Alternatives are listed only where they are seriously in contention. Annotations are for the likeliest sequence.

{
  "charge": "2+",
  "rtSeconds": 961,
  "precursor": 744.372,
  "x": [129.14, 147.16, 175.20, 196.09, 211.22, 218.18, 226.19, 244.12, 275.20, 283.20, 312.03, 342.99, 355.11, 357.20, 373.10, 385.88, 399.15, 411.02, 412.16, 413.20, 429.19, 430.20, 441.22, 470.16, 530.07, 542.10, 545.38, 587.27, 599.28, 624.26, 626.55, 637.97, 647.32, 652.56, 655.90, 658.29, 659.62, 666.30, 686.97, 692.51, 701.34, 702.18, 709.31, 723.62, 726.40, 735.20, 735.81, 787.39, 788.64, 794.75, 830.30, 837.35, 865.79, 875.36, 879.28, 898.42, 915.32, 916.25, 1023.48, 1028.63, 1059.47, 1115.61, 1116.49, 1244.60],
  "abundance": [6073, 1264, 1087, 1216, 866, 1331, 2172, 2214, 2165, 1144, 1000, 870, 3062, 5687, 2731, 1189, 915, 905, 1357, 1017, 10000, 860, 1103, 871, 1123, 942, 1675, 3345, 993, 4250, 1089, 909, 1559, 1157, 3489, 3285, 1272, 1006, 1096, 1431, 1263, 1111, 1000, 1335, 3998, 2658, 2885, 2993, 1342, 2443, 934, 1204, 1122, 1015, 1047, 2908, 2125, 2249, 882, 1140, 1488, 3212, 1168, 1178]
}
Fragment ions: y1-H2O at 129.14; y1 at 147.16; y2 at 218.18; b2 at 244.12; b3-H2O at 355.11; b3 at 373.10; y4-NH3 at 412.16; y4 at 429.19; y4 13C at 430.20; y6 at 587.27; y7 at 658.29; y13(2+) at 686.97; b6 at 701.34; parent-H2O(2+) at 735.20; y8 at 787.39; b7 at 830.30; y9-NH3 at 898.42; y9 at 915.32; y10 at 1028.63; b10 at 1059.47; y11 at 1115.61; y11 13C at 1116.49; y12 at 1244.60
Peptide call: [Formyl]-SKESLQEAGTPNAK (prob. 0.70); S[Formyl]KESLQEAGTPNAK (prob. 0.20)
Measured neutral mass: 1486.729 Da

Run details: Sample species: Sus scrofa domesticus. The sample: strain: Duroc; material: seminal plasma extracellular vesicles; method: nano-LC C18, Orbitrap Fusion Lumos, positive mode, data-dependent acquisition. Protein digestion was performed with trypsin. How were the ions fragmented? By HCD. Fragments were measured at unit resolution, so match them within 0.5 m/z.